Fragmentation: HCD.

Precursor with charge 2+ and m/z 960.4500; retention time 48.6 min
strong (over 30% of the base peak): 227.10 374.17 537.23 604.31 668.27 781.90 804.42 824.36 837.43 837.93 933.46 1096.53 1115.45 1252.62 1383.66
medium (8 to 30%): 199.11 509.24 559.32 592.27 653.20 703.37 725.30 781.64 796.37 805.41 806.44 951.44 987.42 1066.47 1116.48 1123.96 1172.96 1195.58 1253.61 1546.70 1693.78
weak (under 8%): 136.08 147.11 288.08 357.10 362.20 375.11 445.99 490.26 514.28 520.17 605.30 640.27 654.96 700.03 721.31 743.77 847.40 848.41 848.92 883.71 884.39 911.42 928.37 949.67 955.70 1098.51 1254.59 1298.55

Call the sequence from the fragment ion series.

Since the precursor at m/z 960.4500 has charge 2+, its neutral mass is 1918.885 Da.

The y-ion series, read from the C-terminus, with a start of 19.018 (water plus a proton):
y1 147.11: +128.09 = K
y3 362.20: +215.09 = a gap (could be N + T, or Q + S, in either order)
y4 490.26: +128.06 = Q
y5 604.31: +114.05 = N
y6 703.37: +99.06 = V
y7 804.42: +101.05 = T
y8 933.46: +129.04 = E
y9 1096.53: +163.07 = Y
y10 1195.58: +99.05 = V
y12 1383.66: +188.08 = a gap (could be G + M, or S + T, in either order)
y13 1546.70: +163.04 = Y
y14 1693.78: +147.08 = F
Last y ion to whole peptide (MH+): 226.11 = a gap (could be E + P, in either order)

b series (read from the N-terminus; start 1.007, a proton):
b2 227.10: +226.09 = a gap (could be E + P, in either order)
b3 374.17: +147.07 = F
b4 537.23: +163.06 = Y
b5 668.27: +131.04 = M
b6 725.30: +57.03 = G
b7 824.36: +99.06 = V
b8 987.42: +163.06 = Y
b9 1116.48: +129.06 = E

Reading, N- to C-terminus: <226.09>FYMGVYETVNQ<215.09>K (unresolved stretches are given as masses).

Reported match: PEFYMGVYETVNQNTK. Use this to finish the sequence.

The gap of 226.09 is PE, calculated 226.095.
The gap of 215.09 is NT, calculated 215.091.
Calculated mass 1918.877 Da; observed 1918.885 Da.

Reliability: very high
Assigned peaks: imm Y (136.08), y(1) (147.11), a(2) (199.11), b(2) (227.10), y(3) (362.20), b(3) (374.17), y(4) (490.26), a(4) (509.24), b(4) (537.23), y(5) (604.31), b(5) (668.27), y(6) (703.37), b(6) (725.30), a(7) (796.37), y(7) (804.42), b(7) (824.36), y(14)^2 (847.40), y(8) (933.46), parent-H2O^2 (951.44), b(8) (987.42), y(9) (1096.53), b(9) (1116.48), y(10) (1195.58), y(11) (1252.62), y(12) (1383.66), y(13) (1546.70), y(14) (1693.78)